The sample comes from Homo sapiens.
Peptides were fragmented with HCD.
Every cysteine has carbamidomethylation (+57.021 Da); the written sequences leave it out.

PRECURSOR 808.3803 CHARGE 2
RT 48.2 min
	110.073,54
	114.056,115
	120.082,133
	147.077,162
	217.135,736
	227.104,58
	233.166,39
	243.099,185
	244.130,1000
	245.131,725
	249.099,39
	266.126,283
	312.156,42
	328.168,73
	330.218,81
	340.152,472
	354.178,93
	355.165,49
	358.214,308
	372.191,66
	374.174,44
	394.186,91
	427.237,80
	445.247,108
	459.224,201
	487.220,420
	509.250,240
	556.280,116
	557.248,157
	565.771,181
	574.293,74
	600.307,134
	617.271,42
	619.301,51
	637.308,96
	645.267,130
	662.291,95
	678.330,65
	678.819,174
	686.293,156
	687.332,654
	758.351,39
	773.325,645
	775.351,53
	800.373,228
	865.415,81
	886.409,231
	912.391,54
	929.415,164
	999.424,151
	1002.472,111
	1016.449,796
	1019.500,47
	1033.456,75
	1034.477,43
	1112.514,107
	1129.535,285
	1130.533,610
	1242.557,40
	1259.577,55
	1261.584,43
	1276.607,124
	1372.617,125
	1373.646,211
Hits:
- [Acetyl]-AEPFLSEYQHQPQ 0.99
Formula: C73H102N18O24 | Share of listed intensity explained: 75% | Stretches of unproven order: none
Assignments: {"110.073": "imm. H", "114.056": "b1", "120.082": "imm. F", "147.077": "y1", "217.135": "int PF-CO", "227.104": "y2-NH3", "243.099": "b2", "244.130": "y2", "245.131": "int PF", "266.126": "int QH", "312.156": "a3", "340.152": "b3", "354.178": "y3-H2O", "355.165": "y3-NH3", "358.214": "int PFL", "372.191": "y3", "374.174": "int EPF", "394.186": "int QHQ", "445.247": "int PFLS", "459.224": "a4", "487.220": "b4", "509.250": "y4", "557.248": "int YQHQ", "574.293": "int PFLSE", "600.307": "b5", "637.308": "y5", "678.330": "y11-H2O²⁺", "678.819": "y11-NH3²⁺", "687.332": "b6", "800.373": "y6", "912.391": "y7-NH3", "929.415": "y7", "999.424": "y8-NH3", "1016.449": "y8", "1112.514": "y9-NH3", "1129.535": "y9", "1259.577": "y10-NH3", "1276.607": "y10", "1372.617": "b11", "1373.646": "y11"}